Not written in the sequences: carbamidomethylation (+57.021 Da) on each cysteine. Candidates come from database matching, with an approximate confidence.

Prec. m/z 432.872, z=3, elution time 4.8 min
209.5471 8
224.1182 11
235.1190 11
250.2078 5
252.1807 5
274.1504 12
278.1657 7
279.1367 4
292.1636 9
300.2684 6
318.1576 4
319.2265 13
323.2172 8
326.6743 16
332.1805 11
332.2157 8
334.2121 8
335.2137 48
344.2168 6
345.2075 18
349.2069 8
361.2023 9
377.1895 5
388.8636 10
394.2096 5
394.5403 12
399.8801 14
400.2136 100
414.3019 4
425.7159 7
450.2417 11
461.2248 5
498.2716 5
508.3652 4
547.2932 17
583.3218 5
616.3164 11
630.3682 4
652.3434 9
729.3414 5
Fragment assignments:
parent-H3PO4+++: 400.21
y3: 335.21
y5: 547.29
b5-H3PO4++: 326.67
y5++: 274.15
b2-NH3: 332.18
y6-H3PO4: 616.32
y4: 450.24
internal PH: 235.12
b5-H3PO4: 652.34
b4++: 292.16
b2: 349.21
y8-H3PO4++: 425.72
b4: 583.32
b8-H3PO4++: 461.22
y7-H3PO4++: 377.19
Top candidate: WR[Label:13C(6)]PHS[Phospho]PDGPR[Label:13C(6)] (0.99)
Modified residues: a heavy SILAC label on R2, phosphorylation on S5 and a heavy SILAC label on R10
Elemental formula: C41[13C]12H78N19O17P
Monoisotopic mass: 1295.5963 Da
Explained intensity: 61%
Backbone bonds with an ion: 5 of 9
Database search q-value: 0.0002
Source protein: GRB10-interacting GYF protein 2 (GIGYF2, Q6Y7W6)
Position in protein: 232-241
Organism: Homo sapiens
Order not fixed by the main ion series: W1-R2, P3-H4, G8-R10

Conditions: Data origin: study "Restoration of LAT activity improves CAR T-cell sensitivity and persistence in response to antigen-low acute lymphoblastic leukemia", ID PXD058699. Species sampled: Homo sapiens. Recorded for this sample: strain: Jurkat (CD22BBz CAR clone) co-incubated with NALM6; material: cells; time: 15 min co-incubation; extract: phosphopeptides (TiO2 and Fe-NTA enrichment); fraction: high pH fraction 5. Digestion was done with trypsin. Instrument: Q Exactive HF-X (fragmentation by HCD).